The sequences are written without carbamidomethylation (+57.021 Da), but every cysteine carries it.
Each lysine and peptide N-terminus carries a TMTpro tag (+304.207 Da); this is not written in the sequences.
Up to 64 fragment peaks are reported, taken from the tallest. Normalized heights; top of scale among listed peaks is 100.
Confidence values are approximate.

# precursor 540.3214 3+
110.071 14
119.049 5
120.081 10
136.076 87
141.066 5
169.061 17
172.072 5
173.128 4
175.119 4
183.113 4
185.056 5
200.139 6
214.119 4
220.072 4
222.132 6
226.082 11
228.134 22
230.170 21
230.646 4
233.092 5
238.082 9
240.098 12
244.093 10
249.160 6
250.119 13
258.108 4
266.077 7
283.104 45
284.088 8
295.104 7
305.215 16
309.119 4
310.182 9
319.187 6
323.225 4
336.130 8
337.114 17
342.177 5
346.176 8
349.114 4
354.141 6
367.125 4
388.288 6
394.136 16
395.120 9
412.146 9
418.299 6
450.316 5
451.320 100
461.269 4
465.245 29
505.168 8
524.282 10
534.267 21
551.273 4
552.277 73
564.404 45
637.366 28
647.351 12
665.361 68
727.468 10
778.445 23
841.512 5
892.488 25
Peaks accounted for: 451.320: y1, 564.404: y2, 727.468: y3, 841.512: y4, 465.245: b1, 552.277: b2, 665.361: b3, 778.445: b4, 892.488: b5, 534.267: b2-H2O, 647.351: b3-H2O, 524.282: a2, 637.366: a3, 200.139: int. LN-CO, 228.134: int. LN, 136.076: immonium Y, 305.215: whole tag
Possible identities:
1. CSILNYLK | 99%
Mods: only the fixed ones; Molecular formula: C61[13C]14H125N13[15N]4O19S; Calculated monoisotopic mass: 1617.9409 Da; Explained intensity: 60%; Backbone bonds with an ion: 7 of 7; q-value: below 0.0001; From protein: Glutamate--cysteine ligase catalytic subunit (GCLC, P48506); Stretches of unproven order: none

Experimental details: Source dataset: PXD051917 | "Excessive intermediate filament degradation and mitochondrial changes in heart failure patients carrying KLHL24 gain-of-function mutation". The sample is from Homo sapiens. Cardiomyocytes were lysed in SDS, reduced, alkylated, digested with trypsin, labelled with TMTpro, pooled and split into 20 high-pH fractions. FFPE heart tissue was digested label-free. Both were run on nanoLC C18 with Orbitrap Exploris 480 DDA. The peptides come from proteins digested with trypsin. Fragmentation by HCD; spectra measured on Orbitrap Exploris 480.